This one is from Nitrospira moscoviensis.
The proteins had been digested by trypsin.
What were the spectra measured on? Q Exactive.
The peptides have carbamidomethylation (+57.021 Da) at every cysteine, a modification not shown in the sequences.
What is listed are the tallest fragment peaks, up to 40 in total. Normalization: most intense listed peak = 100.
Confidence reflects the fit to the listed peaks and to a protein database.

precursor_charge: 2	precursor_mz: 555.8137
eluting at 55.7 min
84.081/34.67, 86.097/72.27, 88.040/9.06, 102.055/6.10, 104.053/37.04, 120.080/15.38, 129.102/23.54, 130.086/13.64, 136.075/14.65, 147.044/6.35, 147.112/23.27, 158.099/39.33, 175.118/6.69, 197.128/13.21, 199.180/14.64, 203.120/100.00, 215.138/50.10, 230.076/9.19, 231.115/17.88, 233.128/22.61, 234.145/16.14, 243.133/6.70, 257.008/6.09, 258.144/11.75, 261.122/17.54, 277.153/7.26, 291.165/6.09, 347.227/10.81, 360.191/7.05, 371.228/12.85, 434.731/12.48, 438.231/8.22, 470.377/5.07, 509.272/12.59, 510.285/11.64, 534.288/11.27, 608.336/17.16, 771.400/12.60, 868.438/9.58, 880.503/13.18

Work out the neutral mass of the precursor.
1109.613 Da. Working: subtract the proton mass 1.00728 from the m/z, then multiply by 2.

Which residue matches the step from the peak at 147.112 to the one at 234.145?
The gap equals 87.033 and corresponds to serine (S), which has a residue mass of 87.032.

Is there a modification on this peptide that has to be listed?
No, there is none to report.

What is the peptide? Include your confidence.
MVSGILYISK (confidence 0.99)

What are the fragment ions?
203.12 -> a2 | 86.10 -> L/I immonium | 104.05 -> M immonium | 84.08 -> K-NH3 immonium | 129.10 -> y1-H2O | 147.11 -> y1 | 231.12 -> b2 | 234.15 -> y2 | 136.08 -> Y immonium | 130.09 -> y1-NH3 | 880.50 -> y8 | 371.23 -> internal SGIL | 258.14 -> internal SGI | 510.29 -> y4 | 347.23 -> y3 | 277.15 -> internal LY

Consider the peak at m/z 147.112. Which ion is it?
Peak m/z 147.112 -> y1: the last residue (K), charge 1+.